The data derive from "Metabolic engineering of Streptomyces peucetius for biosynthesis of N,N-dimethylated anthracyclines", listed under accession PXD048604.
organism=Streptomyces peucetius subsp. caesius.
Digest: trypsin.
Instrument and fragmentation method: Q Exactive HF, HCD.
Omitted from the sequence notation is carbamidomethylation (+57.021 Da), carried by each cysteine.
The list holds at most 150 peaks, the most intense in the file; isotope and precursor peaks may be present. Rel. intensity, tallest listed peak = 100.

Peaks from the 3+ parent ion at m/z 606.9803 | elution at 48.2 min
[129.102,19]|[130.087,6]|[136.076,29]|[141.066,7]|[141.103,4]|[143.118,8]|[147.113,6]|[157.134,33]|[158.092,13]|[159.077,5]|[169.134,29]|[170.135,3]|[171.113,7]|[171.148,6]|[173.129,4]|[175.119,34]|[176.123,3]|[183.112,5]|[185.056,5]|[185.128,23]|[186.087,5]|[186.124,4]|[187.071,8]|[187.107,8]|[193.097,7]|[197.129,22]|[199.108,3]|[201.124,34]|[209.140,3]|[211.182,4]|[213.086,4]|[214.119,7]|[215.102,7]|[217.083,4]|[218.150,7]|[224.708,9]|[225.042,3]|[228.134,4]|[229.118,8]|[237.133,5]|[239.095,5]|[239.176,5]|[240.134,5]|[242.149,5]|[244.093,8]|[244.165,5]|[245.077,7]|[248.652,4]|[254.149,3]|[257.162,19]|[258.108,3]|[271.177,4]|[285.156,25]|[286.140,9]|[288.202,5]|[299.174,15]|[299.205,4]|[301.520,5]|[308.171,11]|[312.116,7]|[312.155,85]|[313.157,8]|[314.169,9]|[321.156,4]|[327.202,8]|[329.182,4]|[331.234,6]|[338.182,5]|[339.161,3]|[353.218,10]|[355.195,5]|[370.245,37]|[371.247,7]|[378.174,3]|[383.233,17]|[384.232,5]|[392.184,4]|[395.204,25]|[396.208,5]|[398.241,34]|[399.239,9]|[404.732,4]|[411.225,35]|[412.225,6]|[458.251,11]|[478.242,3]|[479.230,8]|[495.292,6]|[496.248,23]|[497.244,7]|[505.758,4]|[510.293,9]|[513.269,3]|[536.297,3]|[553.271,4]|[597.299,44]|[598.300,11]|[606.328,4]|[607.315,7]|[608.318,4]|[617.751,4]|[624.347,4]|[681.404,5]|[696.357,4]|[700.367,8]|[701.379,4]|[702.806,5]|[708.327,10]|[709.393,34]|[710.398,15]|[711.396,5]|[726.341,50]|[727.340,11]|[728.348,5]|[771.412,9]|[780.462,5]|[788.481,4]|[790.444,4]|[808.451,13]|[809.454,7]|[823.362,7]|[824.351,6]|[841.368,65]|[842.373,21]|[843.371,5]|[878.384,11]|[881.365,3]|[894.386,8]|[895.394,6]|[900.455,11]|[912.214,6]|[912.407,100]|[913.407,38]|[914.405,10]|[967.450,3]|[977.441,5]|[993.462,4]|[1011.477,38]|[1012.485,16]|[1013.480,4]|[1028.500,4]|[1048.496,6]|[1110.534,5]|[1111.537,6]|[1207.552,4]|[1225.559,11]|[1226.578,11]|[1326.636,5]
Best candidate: LAGGVPVDVVADETTGYR - 99%
Modified residues: none
Matched intensity: 73%
Bond coverage: 16 of 17
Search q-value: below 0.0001
Peak annotations: 912.407 y8, 312.155 internal PVD, 841.368 y7, 726.341 y6, 597.299 y5, 913.407 y8 isotope, 1011.477 y9, 370.245 a5, 411.225 internal VPVD, 709.393 b8, 175.119 y1, 398.241 b5, 157.134 a2, 169.134 internal VP-CO, 136.076 imm. Y, 285.156 internal AGGV, 395.204 y3, 185.128 b2, 496.248 y4, 197.129 internal VP, 842.373 y7 isotope, 1012.485 y9 isotope, 299.174 b4, 710.398 b8 isotope, 808.451 b9, 158.092 y1-NH3, 727.340 y6 isotope, 1225.559 y11, 598.300 y5 isotope, 353.218 internal GVPV, 708.327 y6-H2O, 914.405 y8 2nd isotope, 286.140 internal VAD, 314.169 internal VDV, 510.293 internal PVDVV, 143.118 internal VA-CO, 187.107 internal VD-CO, 313.157 internal PVD isotope, 187.071 internal AD, 894.386 y8-H2O, 479.230 y4-NH3, 214.119 internal GGV, 215.102 internal VD, 171.113 internal VA, 371.247 a5 isotope, 809.454 b9 isotope, 823.362 y7-H2O, 141.066 internal TG-H2O, 245.077 internal DE, 895.394 y8-H2O isotope, 412.225 internal VPVD isotope, 824.351 y7-NH3, 495.292 b6, 1111.537 y10 isotope, 242.149 b3, 843.371 y7 2nd isotope, 396.208 y3 isotope, 780.462 a9, 186.087 internal AGG, 338.182 y2, 1110.534 y10, 728.348 y6 2nd isotope, 159.077 internal TG, 711.396 b8 2nd isotope, 790.444 b9-H2O, 1207.552 y11-H2O, 271.177 a4, 321.156 y2-NH3, 217.083 internal DE-CO, 1013.480 y9 2nd isotope, 993.462 y9-H2O, 478.242 y4-H2O, 254.149 internal GVP, 176.123 y1 isotope, 378.174 y3-NH3, 170.135 internal VP-CO isotope